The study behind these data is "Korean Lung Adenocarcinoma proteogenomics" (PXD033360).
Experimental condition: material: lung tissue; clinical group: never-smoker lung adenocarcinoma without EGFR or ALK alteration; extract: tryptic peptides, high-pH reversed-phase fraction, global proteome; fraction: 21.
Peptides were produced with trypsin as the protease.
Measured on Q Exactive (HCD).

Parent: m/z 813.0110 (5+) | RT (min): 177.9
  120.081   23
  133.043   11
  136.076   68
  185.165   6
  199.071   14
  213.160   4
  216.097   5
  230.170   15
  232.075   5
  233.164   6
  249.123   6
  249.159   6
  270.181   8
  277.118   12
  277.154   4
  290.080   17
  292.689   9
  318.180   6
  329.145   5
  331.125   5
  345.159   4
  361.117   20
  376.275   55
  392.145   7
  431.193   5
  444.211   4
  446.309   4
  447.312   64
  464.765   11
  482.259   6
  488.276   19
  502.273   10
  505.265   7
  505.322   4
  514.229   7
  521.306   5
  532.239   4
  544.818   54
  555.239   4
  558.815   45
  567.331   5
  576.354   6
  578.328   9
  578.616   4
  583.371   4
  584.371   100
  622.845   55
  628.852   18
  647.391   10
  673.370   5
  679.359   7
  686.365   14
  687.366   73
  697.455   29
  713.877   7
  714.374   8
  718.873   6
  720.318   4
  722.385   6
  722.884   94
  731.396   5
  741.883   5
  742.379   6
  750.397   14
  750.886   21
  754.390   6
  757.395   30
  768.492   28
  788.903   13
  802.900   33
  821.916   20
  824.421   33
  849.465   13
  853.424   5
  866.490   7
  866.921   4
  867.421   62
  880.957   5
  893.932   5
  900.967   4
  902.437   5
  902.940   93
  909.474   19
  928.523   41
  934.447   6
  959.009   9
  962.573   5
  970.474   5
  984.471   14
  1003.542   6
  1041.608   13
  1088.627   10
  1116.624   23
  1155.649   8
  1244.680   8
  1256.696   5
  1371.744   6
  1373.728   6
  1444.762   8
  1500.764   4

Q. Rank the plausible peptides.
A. [TMT6plex]-FQSSAVM[Oxidation]ALQEAC[Carbamidomethyl]EAYLVGLFEDTNLC[Carbamidomethyl]AIHAK[TMT6plex] - 99%

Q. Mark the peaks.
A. y1 376.28 | y2 447.31 | y3 584.37 | y3++ 292.69 | y4 697.46 | y5 768.49 | y6 928.52 | y6++ 464.77 | y7 1041.61 | y7++ 521.31 | y8 1155.65 | y8++ 578.33 | y9 1256.70 | y9++ 628.85 | y10++ 686.37 | y11 1500.76 | y11++ 750.89 | y12++ 824.42 | y13++ 880.96 | y14++ 909.47 | y15++ 959.01 | b4 679.36 | b5 750.40 | b6 849.47 | y11-H2O++ 741.88 | y11-NH3++ 742.38 | y14-NH3++ 900.97 | b8-CH4SO 1003.54 | b9-CH4SO 1116.62 | b10-CH4SO 1244.68 | b11-CH4SO 1373.73 | b12-CH4SO 1444.76 | int. LV-CO 185.17 | int. LV 213.16 | int. QS 216.10 | int. AC[Carbamidomethyl] 232.08 | int. FE-CO 249.12 | int. YL-CO 249.16 | int. LVG 270.18 | int. FE 277.12 | int. YL 277.15 | int. C[Carbamidomethyl]E 290.08 | int. GLF 318.18 | int. QEA 329.15 | int. DTN 331.13 | int. LC[Carbamidomethyl]A 345.16 | int. EAC[Carbamidomethyl] 361.12 | int. FED 392.15 | int. DTNL 444.21 | imm. F 120.08 | imm. C(cam) 133.04 | imm. Y 136.08 | intact tag 230.17

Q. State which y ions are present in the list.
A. y1, y2, y3, y4, y5, y6, y7, y8, y9, y10, y11, y12, y13, y14 and y15.